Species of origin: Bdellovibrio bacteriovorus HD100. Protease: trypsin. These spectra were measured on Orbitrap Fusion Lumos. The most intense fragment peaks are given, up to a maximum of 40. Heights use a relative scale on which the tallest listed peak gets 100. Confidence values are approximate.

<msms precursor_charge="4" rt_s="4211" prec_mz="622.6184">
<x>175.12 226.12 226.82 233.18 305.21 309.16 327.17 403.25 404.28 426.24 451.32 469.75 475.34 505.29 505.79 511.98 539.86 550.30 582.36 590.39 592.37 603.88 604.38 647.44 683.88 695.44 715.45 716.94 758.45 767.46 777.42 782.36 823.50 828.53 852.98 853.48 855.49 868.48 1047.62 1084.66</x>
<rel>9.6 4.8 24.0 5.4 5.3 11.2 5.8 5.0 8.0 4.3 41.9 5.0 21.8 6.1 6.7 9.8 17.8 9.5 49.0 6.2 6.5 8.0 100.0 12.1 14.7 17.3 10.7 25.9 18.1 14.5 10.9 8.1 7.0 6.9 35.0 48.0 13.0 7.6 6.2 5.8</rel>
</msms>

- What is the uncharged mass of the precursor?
  M = (m/z − 1.00728) × 4 = 2486.444 Da.

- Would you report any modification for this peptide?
  Yes, the peptide is modified: a TMTpro tag on the N-terminus, a TMTpro tag on K3 and a TMTpro tag on K13.

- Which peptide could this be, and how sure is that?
  (+304.21)-VLK(+304.21)EEPQTMQIMK(+304.21) [0.99]

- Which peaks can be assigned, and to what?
  - y1+, 451.32
- y2+, 582.36
- y3+, 695.44
- y4+, 823.50
- b1+, 404.28
- b3++, 475.34
- b4++, 539.86
- b5++, 604.38
- b7++, 716.94
- b8++, 767.46
- b8-H2O++, 758.45
- internal PQ, 226.12
- internal PQT-H2O, 309.16
- internal PQT, 327.17
- tag ion, 305.21

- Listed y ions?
  y1, y2, y3 and y4.

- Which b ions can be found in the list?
  b1, b3, b4, b5, b7 and b8.

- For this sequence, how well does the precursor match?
  The theoretical m/z is 622.6178, which gives an error of +0.9 ppm.